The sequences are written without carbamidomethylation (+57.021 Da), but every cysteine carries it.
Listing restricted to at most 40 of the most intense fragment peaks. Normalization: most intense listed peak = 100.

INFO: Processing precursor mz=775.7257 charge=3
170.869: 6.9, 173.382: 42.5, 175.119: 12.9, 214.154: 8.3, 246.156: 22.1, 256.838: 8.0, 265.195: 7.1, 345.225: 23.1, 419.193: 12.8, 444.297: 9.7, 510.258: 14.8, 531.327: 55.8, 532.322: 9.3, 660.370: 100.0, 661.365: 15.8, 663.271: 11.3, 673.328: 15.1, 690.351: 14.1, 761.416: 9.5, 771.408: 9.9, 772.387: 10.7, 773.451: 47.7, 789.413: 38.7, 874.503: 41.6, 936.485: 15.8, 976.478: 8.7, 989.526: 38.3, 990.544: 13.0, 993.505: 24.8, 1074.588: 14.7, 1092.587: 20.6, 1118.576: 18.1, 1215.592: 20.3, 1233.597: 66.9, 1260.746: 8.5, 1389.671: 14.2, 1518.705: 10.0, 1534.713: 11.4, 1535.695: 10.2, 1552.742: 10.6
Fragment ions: y1 +R (175.119), y2 +A (246.156), y3 +V (345.225), y4 +V (444.297), y5 +S (531.327), y6 +E (660.370), y7 +L (773.451), y8 +T (874.503), y9 +D (989.526), y10 +E (1118.576), y11 +D (1233.597), y13 +GV (1389.671), b6 (690.351), b7 +V (789.413), b8 +F (936.485), b9 +G (993.505), b10 +V (1092.587), b14 (1552.742), y11-H2O (1215.592), b5-NH3 (510.258), b6-NH3 (673.328), b7-H2O (771.408), b7-NH3 (772.387), b9-NH3 (976.478), b14-H2O (1534.713), b14-NH3 (1535.695), a2 (214.154), a7 (761.416), internal-FGVD (419.193)
Top candidate: QLLGDYVFGVDEDTLESVVAR
Reliability: 99%
Modifications: none; Mass error: +0.7 ppm; Intensity explained: 83%; Bonds covered: 15 of 20; Source protein: CinA-like protein (cinA, A0A0D8FVT7); Residues: 244-264; Observed mass: 2324.155 Da

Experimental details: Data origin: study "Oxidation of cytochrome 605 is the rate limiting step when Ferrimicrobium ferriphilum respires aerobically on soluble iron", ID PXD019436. Species: Ferrimicrobium acidiphilum DSM 19497. Experimental condition: strain: DSM 19497; material: cells. Digestion was done with trypsin. Mass spectrometer Orbitrap Fusion, fragmentation HCD.